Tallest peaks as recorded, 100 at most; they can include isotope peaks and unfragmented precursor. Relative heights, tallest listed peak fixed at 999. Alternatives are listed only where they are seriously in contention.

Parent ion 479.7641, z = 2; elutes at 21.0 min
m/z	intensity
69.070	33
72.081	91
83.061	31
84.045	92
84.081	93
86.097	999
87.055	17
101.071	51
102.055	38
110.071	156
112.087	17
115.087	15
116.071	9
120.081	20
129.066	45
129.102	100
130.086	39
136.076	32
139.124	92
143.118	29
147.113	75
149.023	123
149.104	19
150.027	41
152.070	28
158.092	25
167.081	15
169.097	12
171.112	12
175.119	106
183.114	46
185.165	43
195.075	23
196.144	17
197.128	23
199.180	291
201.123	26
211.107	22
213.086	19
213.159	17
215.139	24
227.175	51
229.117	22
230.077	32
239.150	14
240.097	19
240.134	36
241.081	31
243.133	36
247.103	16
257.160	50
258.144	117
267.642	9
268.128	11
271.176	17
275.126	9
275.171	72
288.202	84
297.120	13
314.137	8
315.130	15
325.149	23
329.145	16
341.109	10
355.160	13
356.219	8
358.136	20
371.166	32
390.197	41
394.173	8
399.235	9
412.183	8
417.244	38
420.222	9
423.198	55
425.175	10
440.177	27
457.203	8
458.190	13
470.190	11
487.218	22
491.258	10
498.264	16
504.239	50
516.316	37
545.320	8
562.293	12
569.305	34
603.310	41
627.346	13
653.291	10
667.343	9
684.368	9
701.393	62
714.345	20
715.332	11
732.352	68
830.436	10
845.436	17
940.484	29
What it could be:
* IIEVNDQK, 99%
Modifications: none
Molecular formula: C41H71N11O15
Calculated mass: 957.5131 Da
Precursor error: +0.6 ppm
Share of listed intensity explained: 59%
Bonds covered: 7 of 7
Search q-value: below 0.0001
Protein match: Ras-related protein Rab-14 (C4PY91)
Residues: 53-60
Order not shown by the fragments: none
Peak identities:
86.097	immonium L/I
199.180	a2+
258.144	y2-NH3+
129.102	y1-H2O+
84.081	immonium K-NH3
84.045	immonium E-H2O
72.081	immonium V
147.113	y1+
275.171	y2+
732.352	y6+
101.071	immonium Q
227.175	b2+
504.239	y4+
257.160	y2-H2O+
603.310	y5+
390.197	y3+
130.086	y1-NH3+
102.055	immonium E
243.133	internal IE
230.077	internal ND
201.123	internal EV-CO
215.139	internal IE-CO
229.117	internal EV
487.218	y4-NH3+
211.107	internal EV-H2O
714.345	y6-H2O+
358.136	internal NDQ
87.055	immonium N
845.436	y7+
329.145	internal VND
458.190	internal EVND
457.203	internal VNDQ
356.219	b3+

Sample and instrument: The biological source of the sample is Schistosoma mansoni. For digestion, trypsin was used.